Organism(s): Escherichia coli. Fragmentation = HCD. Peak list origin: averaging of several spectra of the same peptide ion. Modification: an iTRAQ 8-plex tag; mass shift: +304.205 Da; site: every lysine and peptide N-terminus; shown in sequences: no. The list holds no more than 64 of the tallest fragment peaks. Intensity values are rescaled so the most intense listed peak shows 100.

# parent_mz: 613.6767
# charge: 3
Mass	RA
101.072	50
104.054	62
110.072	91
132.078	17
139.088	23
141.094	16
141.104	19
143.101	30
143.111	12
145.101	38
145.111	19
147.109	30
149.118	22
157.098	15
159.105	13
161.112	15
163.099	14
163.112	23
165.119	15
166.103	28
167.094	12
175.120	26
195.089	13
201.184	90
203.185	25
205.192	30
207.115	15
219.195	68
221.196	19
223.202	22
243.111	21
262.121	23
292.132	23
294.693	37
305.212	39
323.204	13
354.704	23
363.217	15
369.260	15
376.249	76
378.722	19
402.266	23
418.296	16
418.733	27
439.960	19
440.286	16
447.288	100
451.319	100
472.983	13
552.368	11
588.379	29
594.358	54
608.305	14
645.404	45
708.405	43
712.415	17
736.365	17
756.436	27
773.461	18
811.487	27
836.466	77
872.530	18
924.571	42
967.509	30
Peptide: AAFNQMVQGHK, 0.99
Modifications: only the fixed ones
Theoretical neutral mass: 1838.0082 Da
Bond coverage: 10 of 10
From protein: Inhibitor of vertebrate lysozyme (ivy, P0AD59)
Residues: 45-55
Protein's organism: Escherichia coli
Explained peaks:
ion	m/z
imm. Q	101.072
imm. M	104.054
imm. H	110.072
GH-CO internal	167.094
GH internal	195.089
NQ internal	243.111
FN internal	262.121
y(2)++	294.693
intact tag	305.212
y(3)++	323.204
b(1)	376.249
y(4)-NH3++	378.722
b(2)	447.288
y(1)	451.319
y(2)	588.379
b(3)	594.358
y(3)	645.404
b(4)	708.405
y(4)-NH3	756.436
y(4)	773.461
b(5)	836.466
y(5)	872.530
b(6)	967.509